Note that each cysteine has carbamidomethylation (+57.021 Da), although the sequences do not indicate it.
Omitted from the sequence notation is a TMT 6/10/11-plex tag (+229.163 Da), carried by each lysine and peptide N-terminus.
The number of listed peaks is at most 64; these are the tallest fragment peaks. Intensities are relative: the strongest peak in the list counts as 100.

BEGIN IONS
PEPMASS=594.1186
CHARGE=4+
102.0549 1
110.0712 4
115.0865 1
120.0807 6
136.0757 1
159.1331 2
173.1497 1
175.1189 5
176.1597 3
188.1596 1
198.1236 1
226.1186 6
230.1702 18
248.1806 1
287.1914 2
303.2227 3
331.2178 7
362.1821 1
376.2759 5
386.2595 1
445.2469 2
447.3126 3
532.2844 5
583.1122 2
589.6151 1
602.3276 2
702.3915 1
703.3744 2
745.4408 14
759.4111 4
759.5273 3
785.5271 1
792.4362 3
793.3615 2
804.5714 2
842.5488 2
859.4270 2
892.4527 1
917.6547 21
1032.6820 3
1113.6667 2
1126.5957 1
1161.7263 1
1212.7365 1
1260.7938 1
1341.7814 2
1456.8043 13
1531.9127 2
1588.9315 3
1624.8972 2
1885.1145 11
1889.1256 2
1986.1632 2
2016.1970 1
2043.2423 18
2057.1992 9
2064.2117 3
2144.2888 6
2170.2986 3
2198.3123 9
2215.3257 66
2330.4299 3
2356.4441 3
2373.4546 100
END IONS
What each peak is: y1 +K (376.2759), y2 +A (447.3126), y3 +K (804.5714), y4 +I (917.6547), y5 +D (1032.6820), y6 +E (1161.7263), y7 +V (1260.7938), y10 +PSS (1531.9127), y11 +G (1588.9315), y13 +PK (2043.2423), b1 +T (331.2178), b3 +PK (785.5271), b4 +G (842.5488), b7 +PSS (1113.6667), b8 +V (1212.7365), b9 +E (1341.7814), b10 +D (1456.8043), a1 (303.2227), prec-H2O(4+) (589.6151), prec (2373.4546), immonium E (102.0549), whole tag (230.1702)
ID: TPKGPSSVEDIKAK
Estimated confidence: 0.99
PTMs: only the fixed ones | Chemical formula: C95[13C]16H189N21[15N]4O30 | Precursor mass error: +0.1 ppm | Share of listed intensity explained: 51% | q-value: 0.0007 | Protein: Nucleophosmin (NPM1, P06748) | Protein positions: 237-250 | Organism: Homo sapiens | Measured neutral mass: 2372.445 Da | Order not fixed by the main ion series: P2-K3, P5-S7

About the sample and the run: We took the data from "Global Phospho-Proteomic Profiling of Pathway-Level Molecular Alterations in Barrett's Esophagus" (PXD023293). Species: Homo sapiens. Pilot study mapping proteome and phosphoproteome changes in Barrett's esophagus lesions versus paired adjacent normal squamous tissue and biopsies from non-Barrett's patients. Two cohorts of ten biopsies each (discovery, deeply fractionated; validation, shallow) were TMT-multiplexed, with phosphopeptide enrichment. Enzymatic digestion was performed using trypsin. Which instrument? Q Exactive HF-X. Fragments with a clear isotope pattern were recalculated as singly charged ions.